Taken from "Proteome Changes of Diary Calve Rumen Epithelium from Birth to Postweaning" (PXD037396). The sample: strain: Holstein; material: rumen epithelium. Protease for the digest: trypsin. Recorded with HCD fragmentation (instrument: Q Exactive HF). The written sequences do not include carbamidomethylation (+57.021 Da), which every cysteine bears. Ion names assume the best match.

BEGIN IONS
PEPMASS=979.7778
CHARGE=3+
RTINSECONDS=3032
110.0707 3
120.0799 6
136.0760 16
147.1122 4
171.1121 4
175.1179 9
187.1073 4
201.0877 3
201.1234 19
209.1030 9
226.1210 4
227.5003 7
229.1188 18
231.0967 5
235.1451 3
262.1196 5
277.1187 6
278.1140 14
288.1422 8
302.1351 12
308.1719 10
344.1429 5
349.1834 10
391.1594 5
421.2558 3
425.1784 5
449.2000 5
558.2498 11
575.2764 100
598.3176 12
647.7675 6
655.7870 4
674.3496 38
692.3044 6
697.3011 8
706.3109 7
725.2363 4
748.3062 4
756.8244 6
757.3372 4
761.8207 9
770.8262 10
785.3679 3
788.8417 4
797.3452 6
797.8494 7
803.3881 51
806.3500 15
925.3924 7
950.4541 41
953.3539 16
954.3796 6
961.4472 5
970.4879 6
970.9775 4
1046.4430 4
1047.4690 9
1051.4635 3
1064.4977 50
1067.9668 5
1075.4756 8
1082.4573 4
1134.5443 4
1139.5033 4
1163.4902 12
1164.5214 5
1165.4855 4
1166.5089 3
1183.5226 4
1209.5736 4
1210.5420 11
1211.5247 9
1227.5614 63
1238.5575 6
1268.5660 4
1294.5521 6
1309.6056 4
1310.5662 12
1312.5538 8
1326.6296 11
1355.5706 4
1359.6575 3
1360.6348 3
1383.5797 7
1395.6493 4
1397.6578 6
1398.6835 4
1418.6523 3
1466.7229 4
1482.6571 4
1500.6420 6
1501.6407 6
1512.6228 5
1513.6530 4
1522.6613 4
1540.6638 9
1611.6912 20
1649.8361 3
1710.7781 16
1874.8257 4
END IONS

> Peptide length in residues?
25 residues long.

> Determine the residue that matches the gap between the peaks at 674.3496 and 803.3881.
That is a gap of 129.0385, so it matches glutamate (E) (residue mass 129.0426).

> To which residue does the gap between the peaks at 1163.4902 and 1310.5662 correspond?
It works out to 147.0760, which fits phenylalanine (F) (residue mass 147.0684).

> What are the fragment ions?
mz,ion
175.1179,y(1) +R
349.1834,y(3) +SS
575.2764,y(5) +PE
288.1422,y(5)++
674.3496,y(6) +V
803.3881,y(7) +E
950.4541,y(8) +F
1064.4977,y(9) +N
1227.5614,y(10) +Y
1326.6296,y(11) +V
1397.6578,y(12) +A
229.1188,b(2) +VE
344.1429,b(3) +D
953.3539,b(8)
1163.4902,b(10) +PI
1310.5662,b(11) +F
655.7870,b(11)++
706.3109,b(12)++ +T
1540.6638,b(13) +E
770.8262,b(13)++
1611.6912,b(14) +A
806.3500,b(14)++
1710.7781,b(15) +V
1067.9668,b(18)++ +YNF
558.2498,y(5)-NH3
785.3679,y(7)-H2O
1047.4690,y(9)-NH3
1209.5736,y(10)-H2O
1210.5420,y(10)-NH3
1309.6056,y(11)-NH3
697.3011,b(12)-H2O++
1522.6613,b(13)-H2O
761.8207,b(13)-H2O++
797.3452,b(14)-H2O++
797.8494,b(14)-NH3++
201.1234,a(2)
171.1121,AV internal
201.0877,EA internal
231.0967,TE internal
262.1196,NF internal
277.1187,FE internal
278.1140,YN internal
302.1351,TEA internal
391.1594,NFE internal
425.1784,YNF internal
449.2000,FTEA internal
110.0707,Imm-H
120.0799,Imm-F
136.0760,Imm-Y

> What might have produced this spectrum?
VEDENDNHPIFTEAVYNFEVPESSR
Reliability: 99%
Lower-ranked matches: none in contention

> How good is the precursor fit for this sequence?
Theory gives m/z 979.7773; the error is then +0.5 ppm.